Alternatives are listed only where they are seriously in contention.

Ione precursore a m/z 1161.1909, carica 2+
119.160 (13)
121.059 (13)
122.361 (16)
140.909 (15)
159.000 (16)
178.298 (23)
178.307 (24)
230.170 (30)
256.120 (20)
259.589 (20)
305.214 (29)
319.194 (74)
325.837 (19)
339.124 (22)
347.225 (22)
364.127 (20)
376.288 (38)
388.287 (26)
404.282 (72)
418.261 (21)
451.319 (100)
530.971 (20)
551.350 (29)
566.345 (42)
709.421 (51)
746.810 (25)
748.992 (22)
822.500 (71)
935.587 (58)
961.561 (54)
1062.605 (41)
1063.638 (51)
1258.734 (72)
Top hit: [+304.2071]-VFGTLLQPVTPNLADK[+304.2071] (0.99)
Mods: a TMTpro tag on the N-terminus and a TMTpro tag on K16
Molecular formula: C95[13C]14H179N21[15N]4O29
Share of listed intensity explained: 61%
Bonds covered: 10 of 15
From protein: Methionine--tRNA ligase, mitochondrial (Mars2, Q499X9)
Residues: 512-527
Protein's organism: Mus musculus
Observed mass: 2320.367 Da
Stretches of unproven order: G3-T4, P8-V9, P11-A14
Peaks accounted for:
451.319	y1
566.345	y2
961.561	y6
1062.605	y7
1258.734	y9
404.282	b1
551.350	b2
709.421	b4
822.500	b5
935.587	b6
1063.638	b7
376.288	a1
305.214	whole tag

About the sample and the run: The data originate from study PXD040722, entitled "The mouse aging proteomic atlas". The origin of the sample is Mus musculus. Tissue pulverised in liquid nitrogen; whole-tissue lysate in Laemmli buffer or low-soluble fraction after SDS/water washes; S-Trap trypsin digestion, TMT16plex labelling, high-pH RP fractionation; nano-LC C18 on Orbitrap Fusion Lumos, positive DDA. Sample conditions: strain: C57BL/6J; genotype: wild type; mixed in run: ages 6, 15, 24 and 30 months. Proteins were digested with trypsin. Data were collected on Orbitrap Fusion Lumos.